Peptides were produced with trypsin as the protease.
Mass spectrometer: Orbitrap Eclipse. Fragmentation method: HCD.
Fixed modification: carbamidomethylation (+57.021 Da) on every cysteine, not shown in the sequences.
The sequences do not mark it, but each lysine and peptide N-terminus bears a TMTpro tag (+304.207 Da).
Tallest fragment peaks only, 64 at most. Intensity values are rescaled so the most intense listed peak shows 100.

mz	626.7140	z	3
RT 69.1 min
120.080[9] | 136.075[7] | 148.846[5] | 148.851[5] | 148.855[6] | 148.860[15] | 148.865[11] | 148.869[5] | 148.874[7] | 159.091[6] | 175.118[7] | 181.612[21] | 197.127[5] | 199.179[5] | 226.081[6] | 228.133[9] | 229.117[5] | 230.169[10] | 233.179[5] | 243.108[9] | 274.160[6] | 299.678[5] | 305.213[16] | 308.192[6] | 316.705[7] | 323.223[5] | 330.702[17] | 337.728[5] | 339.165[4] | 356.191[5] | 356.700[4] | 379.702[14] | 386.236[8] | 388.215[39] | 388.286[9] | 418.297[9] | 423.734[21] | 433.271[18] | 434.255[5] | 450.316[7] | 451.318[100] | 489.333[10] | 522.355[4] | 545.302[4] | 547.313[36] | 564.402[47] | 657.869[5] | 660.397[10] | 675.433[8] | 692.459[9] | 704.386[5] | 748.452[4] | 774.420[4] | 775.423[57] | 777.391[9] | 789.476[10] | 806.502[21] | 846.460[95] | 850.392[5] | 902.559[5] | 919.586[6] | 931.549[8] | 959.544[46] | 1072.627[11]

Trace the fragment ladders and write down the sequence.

In neutral form, the 3+ precursor at m/z 626.7140 has a mass of 1877.120 Da.

y-ion ladder, read starting at the C-terminus, from H2O plus a proton (19.018):
y1 451.318: +432.300 = K(+304.21)
y2 564.402: +113.084 = L/I
y3 692.459: +128.057 = Q
y4 806.502: +114.043 = N
y5 919.586: +113.084 = L/I
Last y -> MH+ (whole peptide): 958.54 = a gap, not read here

In the b series, reading runs from the N-terminus and begins at a proton (1.007):
b1 433.271: +432.264 = Q with the terminal +304.21
b2 547.313: +114.042 = N
b3 660.397: +113.084 = L/I
b4 775.423: +115.026 = D
b5 846.460: +71.037 = A
b6 959.544: +113.084 = L/I
b7 1072.627: +113.083 = L/I

Result: QNLDALLNQLK, 1877.123 Da (calculated). Caveat: nothing in these steps tells L from I.

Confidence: secure, 99%
Matched peaks: 228.133 = internal-NL | 229.117 = internal-LD | 243.108 = internal-NQ | 305.213 = intact tag | 356.191 = internal-LNQ | 433.271 = b1 | 451.318 = y1 | 547.313 = b2 | 564.402 = y2 | 660.397 = b3 | 675.433 = y3-NH3 | 692.459 = y3 | 775.423 = b4 | 789.476 = y4-NH3 | 806.502 = y4 | 846.460 = b5 | 902.559 = y5-NH3 | 919.586 = y5 | 931.549 = a6 | 959.544 = b6 | 1072.627 = b7